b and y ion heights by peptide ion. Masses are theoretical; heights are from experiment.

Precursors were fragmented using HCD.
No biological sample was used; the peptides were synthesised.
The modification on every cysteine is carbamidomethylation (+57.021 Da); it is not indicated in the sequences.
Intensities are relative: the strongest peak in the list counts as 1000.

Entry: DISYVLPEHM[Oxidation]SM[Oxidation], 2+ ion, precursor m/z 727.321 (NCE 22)
m=166.053 h=30 = y1
m=229.118 h=120 = b2
m=253.085 h=10 = y2
m=316.150 h=110 = b3
m=438.683 h=10 = y7 2+
m=479.214 h=160 = b4
m=488.217 h=20 = y8 2+
m=537.180 h=40 = y4
m=569.749 h=60 = y9 2+
m=578.282 h=430 = b5
m=613.265 h=150 = y10 2+
m=666.222 h=10 = y5
m=691.366 h=200 = b6
m=763.275 h=1000 = y6
m=876.359 h=470 = y7
m=975.427 h=200 = y8
m=1138.491 h=50 = y9
m=1225.523 h=70 = y10

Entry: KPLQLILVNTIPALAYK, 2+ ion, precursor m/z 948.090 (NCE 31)
m=147.113 h=130 = y1
m=226.155 h=80 = b2
m=310.176 h=260 = y2
m=339.239 h=90 = b3
m=381.213 h=210 = y3
m=467.298 h=40 = b4
m=494.297 h=130 = y4
m=560.858 h=110 = b10 2+
m=580.382 h=130 = b5
m=662.387 h=1000 = y6
m=693.466 h=210 = b6
m=757.987 h=20 = b14 2+
m=775.471 h=70 = y7
m=806.550 h=160 = b7
m=876.519 h=60 = y8
m=884.043 h=20 = y16 2+
m=905.618 h=260 = b8
m=990.562 h=170 = y9
m=1019.661 h=80 = b9
m=1089.630 h=210 = y10
m=1120.709 h=200 = b10
m=1202.714 h=250 = y11
m=1233.793 h=400 = b11
m=1315.798 h=170 = y12
m=1401.883 h=40 = b13
m=1428.882 h=100 = y13
m=1514.967 h=40 = b14
m=1556.941 h=60 = y14
m=1586.004 h=50 = b15
m=1670.025 h=50 = y15
m=1767.078 h=30 = y16

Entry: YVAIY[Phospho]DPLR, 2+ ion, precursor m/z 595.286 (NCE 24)
m=175.119 h=10 = y1
m=263.139 h=380 = b2
m=334.176 h=170 = b3
m=385.256 h=90 = y3
m=428.702 h=40 = y6 2+
m=447.260 h=30 = b4
m=464.220 h=320 = y7 2+
m=500.283 h=30 = y4
m=513.755 h=40 = y8 2+
m=743.312 h=290 = y5
m=805.317 h=10 = b6
m=856.396 h=200 = y6
m=927.434 h=1000 = y7
m=1026.502 h=30 = y8

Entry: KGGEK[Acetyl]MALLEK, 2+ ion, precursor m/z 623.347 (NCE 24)
m=147.113 h=647 = y1
m=186.124 h=106 = b2
m=276.155 h=647 = y2
m=372.188 h=106 = b4
m=372.689 h=71 = b7 2+
m=389.239 h=365 = y3
m=429.231 h=106 = b8 2+
m=485.773 h=94 = b9 2+
m=502.324 h=129 = y4
m=530.789 h=12 = y9 2+
m=542.293 h=106 = b5
m=550.294 h=82 = b10 2+
m=559.300 h=94 = y10 2+
m=573.361 h=153 = y5
m=673.334 h=141 = b6
m=704.401 h=141 = y6
m=744.371 h=247 = b7
m=857.455 h=565 = b8
m=874.507 h=153 = y7
m=970.539 h=670 = b9
m=1003.549 h=24 = y8
m=1060.571 h=188 = y9
m=1099.582 h=623 = b10
m=1117.592 h=1000 = y10

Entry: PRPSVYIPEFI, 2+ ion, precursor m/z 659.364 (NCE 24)
m=132.102 h=20 = y1
m=254.161 h=40 = b2
m=279.170 h=220 = y2
m=407.235 h=40 = b7 2+
m=455.761 h=30 = b8 2+
m=505.266 h=630 = y4
m=520.282 h=140 = b9 2+
m=537.314 h=20 = b5
m=593.816 h=170 = b10 2+
m=618.350 h=20 = y5
m=700.378 h=70 = b6
m=813.462 h=1000 = b7
m=1039.557 h=330 = b9
m=1064.566 h=20 = y9
m=1186.625 h=60 = b10

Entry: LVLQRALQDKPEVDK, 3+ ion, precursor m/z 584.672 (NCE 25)
m=147.113 h=70 = y1
m=213.160 h=220 = b2
m=262.140 h=20 = y2
m=326.244 h=10 = b3
m=341.224 h=20 = b6 2+
m=358.203 h=60 = y6 2+
m=361.208 h=30 = y3
m=415.716 h=10 = y7 2+
m=583.356 h=30 = b10 2+
m=587.304 h=150 = y5
m=649.857 h=40 = y11 2+
m=681.441 h=30 = b6
m=696.404 h=30 = b12 2+
m=713.886 h=130 = y12 2+
m=715.398 h=40 = y6
m=745.938 h=10 = b13 2+
m=770.428 h=1000 = y13 2+
m=794.525 h=30 = b7
m=803.452 h=140 = b14 2+
m=819.962 h=150 = y14 2+
m=830.425 h=40 = y7
m=922.583 h=20 = b8
m=958.484 h=20 = y8
m=1037.610 h=40 = b9

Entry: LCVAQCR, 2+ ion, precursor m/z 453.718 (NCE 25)
m=175.119 h=20 = y1
m=274.122 h=490 = b2
m=317.160 h=10 = y5 2+
m=335.150 h=50 = y2
m=373.190 h=90 = b3
m=397.176 h=240 = y6 2+
m=444.228 h=30 = b4
m=463.208 h=130 = y3
m=534.245 h=580 = y4
m=633.314 h=1000 = y5
m=793.344 h=170 = y6